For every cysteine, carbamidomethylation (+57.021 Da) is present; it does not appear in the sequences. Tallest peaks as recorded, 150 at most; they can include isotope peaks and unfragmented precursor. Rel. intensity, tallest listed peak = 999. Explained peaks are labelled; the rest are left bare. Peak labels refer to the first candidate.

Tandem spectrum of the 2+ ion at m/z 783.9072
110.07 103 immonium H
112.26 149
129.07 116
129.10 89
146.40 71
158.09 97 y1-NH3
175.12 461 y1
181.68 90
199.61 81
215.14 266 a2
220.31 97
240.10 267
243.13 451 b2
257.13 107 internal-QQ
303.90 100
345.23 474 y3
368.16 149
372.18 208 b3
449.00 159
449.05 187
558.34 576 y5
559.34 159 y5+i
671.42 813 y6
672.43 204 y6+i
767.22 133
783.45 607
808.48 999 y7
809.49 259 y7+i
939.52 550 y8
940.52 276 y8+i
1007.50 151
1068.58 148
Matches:
1. LEEQQMHLNVGLR - almost certain
Elemental formula: C66H111N21O21S
Theoretical neutral mass: 1565.7984 Da
Source protein: Cytoplasmic dynein 1 heavy chain 1 (DYNC1H1, Q14204)
Location: 3194-3206
Order taken from the database: L1-E2, N9-V10, G11-L12

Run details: Sample: Homo sapiens. Peptides were fragmented with HCD.